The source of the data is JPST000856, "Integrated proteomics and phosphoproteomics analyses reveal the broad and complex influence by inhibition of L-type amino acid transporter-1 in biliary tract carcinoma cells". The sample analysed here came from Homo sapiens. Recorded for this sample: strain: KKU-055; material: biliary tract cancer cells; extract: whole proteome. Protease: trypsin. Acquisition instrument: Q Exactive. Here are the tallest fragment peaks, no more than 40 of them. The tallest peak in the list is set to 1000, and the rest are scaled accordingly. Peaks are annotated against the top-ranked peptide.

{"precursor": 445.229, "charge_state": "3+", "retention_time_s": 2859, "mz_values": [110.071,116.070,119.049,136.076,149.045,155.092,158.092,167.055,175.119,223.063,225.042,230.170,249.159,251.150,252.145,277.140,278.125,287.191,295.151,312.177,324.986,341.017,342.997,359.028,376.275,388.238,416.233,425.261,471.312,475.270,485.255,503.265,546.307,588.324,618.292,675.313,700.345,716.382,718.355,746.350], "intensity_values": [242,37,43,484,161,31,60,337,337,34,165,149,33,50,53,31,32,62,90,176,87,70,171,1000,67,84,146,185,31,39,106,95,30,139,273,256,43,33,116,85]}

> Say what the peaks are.
136.076 (Y immonium), 175.119 (y1), 618.292 (b4), 675.313 (b5), 110.071 (H immonium), 425.261 (y3), 312.177 (y2), 230.170 (tag ion), 416.233 (b2), 588.324 (y4), 718.355 (a6), 485.255 (b3-H2O), 503.265 (b3), 295.151 (y2-NH3), 746.350 (b6), 388.238 (a2), 287.191 (b1), 158.092 (y1-NH3), 251.150 (internal IH), 475.270 (a3), 716.382 (y6)

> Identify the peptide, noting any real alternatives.
(tmt)-GESDGAYIHR
Confidence: very strong